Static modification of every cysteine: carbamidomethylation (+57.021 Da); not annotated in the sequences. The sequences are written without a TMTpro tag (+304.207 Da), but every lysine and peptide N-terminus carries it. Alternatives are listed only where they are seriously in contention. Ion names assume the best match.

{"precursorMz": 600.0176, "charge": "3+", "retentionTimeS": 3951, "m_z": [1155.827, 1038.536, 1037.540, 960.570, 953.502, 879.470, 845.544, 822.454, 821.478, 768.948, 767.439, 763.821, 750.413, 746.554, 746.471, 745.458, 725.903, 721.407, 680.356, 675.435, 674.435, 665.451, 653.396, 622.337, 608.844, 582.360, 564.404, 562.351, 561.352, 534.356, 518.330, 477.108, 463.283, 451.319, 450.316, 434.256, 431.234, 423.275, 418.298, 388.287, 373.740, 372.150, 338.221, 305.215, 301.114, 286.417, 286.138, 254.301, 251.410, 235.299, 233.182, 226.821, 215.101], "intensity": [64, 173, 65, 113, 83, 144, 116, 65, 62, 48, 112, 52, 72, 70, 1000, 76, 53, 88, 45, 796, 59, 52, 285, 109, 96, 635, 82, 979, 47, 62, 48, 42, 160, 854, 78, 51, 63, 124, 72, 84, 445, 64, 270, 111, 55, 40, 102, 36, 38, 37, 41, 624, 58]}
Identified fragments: 215.101: internal VD, 286.138: internal AVD, 301.114: internal DAN, 305.215: whole tag, 372.150: internal DANA, 451.319: y1, 463.283: b2, 534.356: a3, 562.351: b3, 582.360: y2, 653.396: y3, 675.435: b4, 746.471: b5, 750.413: y4-NH3, 767.439: y4, 845.544: b6, 953.502: y6, 960.570: b7
Top hit: GTVIAVDANAMK [0.99]
From protein: Large ribosomal subunit protein uL24 (rplX, Q6MPB7); Residues: 23-34; Protein's organism: Bdellovibrio bacteriovorus; Residues the ladder does not order: G1-T2

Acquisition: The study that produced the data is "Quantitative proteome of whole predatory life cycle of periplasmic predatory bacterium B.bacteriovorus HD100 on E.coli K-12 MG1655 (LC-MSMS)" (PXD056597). The biological material was derived from Bdellovibrio bacteriovorus HD100. Sample details: strain: HD100 and K-12 MG1655; material: cell pellet; genotype: wild type; medium: Ca/HEPES buffer. The digest was prepared with trypsin. Data were collected on Orbitrap Fusion Lumos.